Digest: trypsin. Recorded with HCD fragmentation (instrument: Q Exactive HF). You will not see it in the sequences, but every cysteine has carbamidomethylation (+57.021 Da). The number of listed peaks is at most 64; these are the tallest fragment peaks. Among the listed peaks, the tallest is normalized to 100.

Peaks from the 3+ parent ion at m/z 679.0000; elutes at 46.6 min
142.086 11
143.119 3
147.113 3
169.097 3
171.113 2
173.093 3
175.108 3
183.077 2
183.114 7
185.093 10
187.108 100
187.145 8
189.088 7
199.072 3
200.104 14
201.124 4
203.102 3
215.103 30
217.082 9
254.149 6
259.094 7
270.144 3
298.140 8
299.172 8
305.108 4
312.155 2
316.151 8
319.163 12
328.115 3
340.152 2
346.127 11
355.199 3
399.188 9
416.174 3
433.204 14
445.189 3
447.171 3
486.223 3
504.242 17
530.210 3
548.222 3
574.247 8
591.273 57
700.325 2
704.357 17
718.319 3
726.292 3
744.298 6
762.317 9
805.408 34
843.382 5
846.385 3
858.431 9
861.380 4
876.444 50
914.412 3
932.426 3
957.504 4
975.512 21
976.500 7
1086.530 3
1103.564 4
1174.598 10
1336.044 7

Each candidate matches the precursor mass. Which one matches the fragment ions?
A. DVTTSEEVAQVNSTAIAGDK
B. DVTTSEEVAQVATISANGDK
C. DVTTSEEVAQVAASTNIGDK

Candidate B: DVTTSEEVAQVATISANGDK.

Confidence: very strong, 99%
What each peak is:
mz,ion
143.119,internal VA-CO
147.113,y1
171.113,internal VA
173.093,internal AT
175.108,internal TT-CO
183.114,internal VT-H2O
185.093,internal TT-H2O
187.108,a2
189.088,internal TS
199.072,internal SE-H2O
200.104,internal AQ
201.124,internal VT
203.102,internal TT
215.103,b2
217.082,internal SE
259.094,internal EE
298.140,b3-H2O
299.172,internal VAQ
316.151,b3
319.163,y3
328.115,internal SEE-H2O
346.127,internal SEE
399.188,b4-H2O
416.174,y4-NH3
433.204,y4
447.171,internal TSEE
486.223,b5-H2O
504.242,y5
574.247,y6-NH3
591.273,y6
704.357,y7
744.298,b7-H2O
762.317,b7
805.408,y8
843.382,b8-H2O
858.431,y9-H2O
861.380,b8
876.444,y9
914.412,b9-H2O
932.426,b9
957.504,y10-H2O
975.512,y10
1103.564,y11
1174.598,y12